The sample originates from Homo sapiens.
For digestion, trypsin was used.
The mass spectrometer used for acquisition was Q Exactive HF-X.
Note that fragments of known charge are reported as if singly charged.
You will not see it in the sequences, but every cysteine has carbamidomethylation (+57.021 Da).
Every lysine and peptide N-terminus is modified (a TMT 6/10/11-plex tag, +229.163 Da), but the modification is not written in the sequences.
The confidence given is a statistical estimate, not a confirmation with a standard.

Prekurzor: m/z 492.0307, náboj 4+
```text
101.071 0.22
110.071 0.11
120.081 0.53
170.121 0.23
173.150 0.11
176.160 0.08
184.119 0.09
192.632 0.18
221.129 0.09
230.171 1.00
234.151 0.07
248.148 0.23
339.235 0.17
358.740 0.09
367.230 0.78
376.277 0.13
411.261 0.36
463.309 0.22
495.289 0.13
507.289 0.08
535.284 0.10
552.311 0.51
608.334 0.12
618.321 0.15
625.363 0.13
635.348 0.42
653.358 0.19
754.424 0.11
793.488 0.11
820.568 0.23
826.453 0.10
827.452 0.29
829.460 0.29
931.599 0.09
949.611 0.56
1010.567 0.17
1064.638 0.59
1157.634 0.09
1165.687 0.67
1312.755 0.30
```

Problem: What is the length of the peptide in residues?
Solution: 11 residues.

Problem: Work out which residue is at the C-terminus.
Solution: Lysine, i.e. K.

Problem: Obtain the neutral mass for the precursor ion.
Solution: From (m/z − 1.00728) × 4 we get 1964.094 Da.

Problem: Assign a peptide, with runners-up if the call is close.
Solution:
1. HQGTFTDEKSK (99%)

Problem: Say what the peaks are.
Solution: imm(Q) (101.071) | imm(H) (110.071) | imm(F) (120.081) | b1^2 (184.119) | intact tag (230.171) | b2^2 (248.148) | a1 (339.235) | b1 (367.230) | y1 (376.277) | y2 (463.309) | b2 (495.289) | b3-NH3 (535.284) | b3 (552.311) | a4 (625.363) | b4-H2O (635.348) | b4 (653.358) | y3 (820.568) | y4-H2O (931.599) | y4 (949.611) | y5 (1064.638) | y6 (1165.687) | y7 (1312.755)